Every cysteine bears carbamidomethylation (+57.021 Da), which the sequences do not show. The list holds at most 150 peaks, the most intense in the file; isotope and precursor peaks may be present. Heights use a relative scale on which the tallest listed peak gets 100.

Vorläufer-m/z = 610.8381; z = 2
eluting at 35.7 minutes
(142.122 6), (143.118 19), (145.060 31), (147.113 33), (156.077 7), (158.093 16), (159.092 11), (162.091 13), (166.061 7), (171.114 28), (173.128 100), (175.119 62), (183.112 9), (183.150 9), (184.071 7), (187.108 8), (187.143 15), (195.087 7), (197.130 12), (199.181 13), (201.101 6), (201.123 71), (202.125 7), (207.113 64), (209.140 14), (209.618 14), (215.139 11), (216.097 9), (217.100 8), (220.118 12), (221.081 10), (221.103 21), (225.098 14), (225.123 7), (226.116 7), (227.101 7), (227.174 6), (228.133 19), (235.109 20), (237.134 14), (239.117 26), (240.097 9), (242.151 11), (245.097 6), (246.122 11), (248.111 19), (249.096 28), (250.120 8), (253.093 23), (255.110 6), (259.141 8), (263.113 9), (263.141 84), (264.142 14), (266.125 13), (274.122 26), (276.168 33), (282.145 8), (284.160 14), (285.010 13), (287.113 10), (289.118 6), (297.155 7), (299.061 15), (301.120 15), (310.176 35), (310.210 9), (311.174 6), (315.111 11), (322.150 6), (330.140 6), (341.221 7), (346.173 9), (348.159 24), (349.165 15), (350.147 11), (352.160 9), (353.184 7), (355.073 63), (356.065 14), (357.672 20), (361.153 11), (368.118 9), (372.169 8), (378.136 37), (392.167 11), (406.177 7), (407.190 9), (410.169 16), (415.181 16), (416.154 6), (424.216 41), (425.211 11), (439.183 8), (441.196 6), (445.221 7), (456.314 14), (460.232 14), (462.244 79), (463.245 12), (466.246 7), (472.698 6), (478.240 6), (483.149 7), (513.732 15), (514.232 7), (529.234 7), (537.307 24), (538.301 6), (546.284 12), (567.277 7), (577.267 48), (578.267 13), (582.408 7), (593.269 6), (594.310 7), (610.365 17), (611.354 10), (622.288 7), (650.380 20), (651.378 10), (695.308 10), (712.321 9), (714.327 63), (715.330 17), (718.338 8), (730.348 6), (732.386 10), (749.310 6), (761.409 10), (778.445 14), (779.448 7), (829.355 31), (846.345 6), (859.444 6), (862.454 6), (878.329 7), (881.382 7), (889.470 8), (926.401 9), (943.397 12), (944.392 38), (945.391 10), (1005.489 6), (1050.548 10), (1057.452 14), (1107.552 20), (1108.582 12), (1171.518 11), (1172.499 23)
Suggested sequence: LGGSQQLLNYK 90%
Molecular formula: C54H89N15O17
Calculated monoisotopic mass: 1219.6561 Da
Explained intensity: 13%
Bonds covered: 8 of 10
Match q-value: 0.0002
Protein match: Semenogelin-2 (SEMG2, Q02383)
Protein positions: 100-110
Neutral mass: 1219.662 Da
Stretches of unproven order: L1-G2, S4-Q5
Fragment annotation: 424.22 [y3], 310.18 [y2], 147.11 [y1], 171.11 [b2], 537.31 [y4], 650.38 [y5], 228.13 [b3], 143.12 [a2], 778.45 [y6], 425.21 [b5-18], 761.41 [y6-17], 1050.55 [y9], 651.38 [y5 M+1], 407.19 [y3-17], 889.47 [y7-17], 779.45 [y6 M+1], 297.16 [b4-18]

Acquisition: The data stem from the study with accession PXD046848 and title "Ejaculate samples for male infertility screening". The sample is from Homo sapiens. The sample: material: whole ejaculate; clinical group: healthy normozoospermic fertile. Peptides were generated by digestion with trypsin. Spectra were acquired on Q Exactive HF.